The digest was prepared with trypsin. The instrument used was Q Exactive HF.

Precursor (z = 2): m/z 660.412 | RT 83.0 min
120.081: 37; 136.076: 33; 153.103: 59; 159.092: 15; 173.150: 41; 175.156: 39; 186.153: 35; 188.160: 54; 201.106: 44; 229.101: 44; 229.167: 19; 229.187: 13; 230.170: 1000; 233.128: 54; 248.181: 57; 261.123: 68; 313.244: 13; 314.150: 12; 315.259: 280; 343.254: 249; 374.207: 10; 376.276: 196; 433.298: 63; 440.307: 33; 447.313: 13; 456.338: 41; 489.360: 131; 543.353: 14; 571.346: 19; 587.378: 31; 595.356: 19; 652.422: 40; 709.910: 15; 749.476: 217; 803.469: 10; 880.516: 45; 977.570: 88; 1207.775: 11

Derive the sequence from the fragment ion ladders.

Precursor neutral mass is 1318.809 Da (m/z 660.412, charge state 2+).

In the y series, reading runs from the C-terminus and begins at water plus a proton (19.018):
y1 376.276: +357.258 = K(+229.16)
y2 489.360: +113.084 = L/I
y3 652.422: +163.062 = Y
y4 749.476: +97.054 = P
y5 880.516: +131.040 = M
y6 977.570: +97.054 = P
From: last y ion; to: whole peptide (MH+); difference: 342.25 = L/I with the terminal +229.16

b ions read from the N-terminal end; the starting point is a proton (1.007):
b1 343.254: +342.247 = L/I with the terminal +229.16
b2 440.307: +97.053 = P
b3 571.346: +131.039 = M

Answer: the peptide is [TMT6plex]-LPMPYLK[TMT6plex], with calculated mass 1318.809 Da. Telling L from I takes more than these masses.

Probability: 0.99
Matched peaks: 376.276 y1, 489.360 y2, 652.422 y3, 749.476 y4, 880.516 y5, 977.570 y6, 343.254 b1, 440.307 b2, 571.346 b3, 315.259 a1, 543.353 a3, 201.106 PM-28 internal, 229.101 PM internal, 233.128 PY-28 internal, 261.123 PY internal, 374.207 PYL internal, 136.076 immonium Y, 230.170 intact tag